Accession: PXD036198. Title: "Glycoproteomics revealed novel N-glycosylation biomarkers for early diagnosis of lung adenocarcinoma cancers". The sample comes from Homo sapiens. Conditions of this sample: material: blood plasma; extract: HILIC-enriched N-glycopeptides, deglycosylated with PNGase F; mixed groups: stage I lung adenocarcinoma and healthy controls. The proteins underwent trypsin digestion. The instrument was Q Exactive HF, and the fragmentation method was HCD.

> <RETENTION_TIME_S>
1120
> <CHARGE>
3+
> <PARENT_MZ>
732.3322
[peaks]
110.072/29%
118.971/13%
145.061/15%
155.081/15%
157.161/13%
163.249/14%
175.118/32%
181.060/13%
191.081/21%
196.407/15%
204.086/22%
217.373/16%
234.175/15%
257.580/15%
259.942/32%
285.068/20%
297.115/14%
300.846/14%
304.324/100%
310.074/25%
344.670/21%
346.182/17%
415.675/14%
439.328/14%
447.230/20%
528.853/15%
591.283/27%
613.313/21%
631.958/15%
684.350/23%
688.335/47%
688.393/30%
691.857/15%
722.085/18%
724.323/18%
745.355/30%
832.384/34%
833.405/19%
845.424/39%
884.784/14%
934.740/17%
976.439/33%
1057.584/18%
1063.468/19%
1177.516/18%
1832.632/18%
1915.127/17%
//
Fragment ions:
m/z 175.118: y1 +R
m/z 346.182: y3 +GN
m/z 447.230: y4 +T
m/z 591.283: y6 +GS
m/z 688.335: y7 +P
m/z 344.670: y7(2+)
m/z 745.355: y8 +G
m/z 832.384: y9 +S
m/z 976.439: y11 +GS
m/z 1063.468: y12 +S
m/z 1177.516: y13 +N
Sequences that fit:
  [+229.1629]-N[+0.9840]PSSAGSWNSGSSGPGSTGNR picked at isotope +1 0.45
  [+229.1629]-N[+0.9840]PSSAGSWN[+0.9840]SGSSGPGSTGNR 0.35
  [+229.1629]-NPSSAGSWN[+0.9840]SGSSGPGSTGNR picked at isotope +1 0.05
  none of these 0.15
The extra dalton could be deamidation or an isotope peak.
Source protein: Fibrinogen alpha chain (FGA, P02671)
Location: 288-308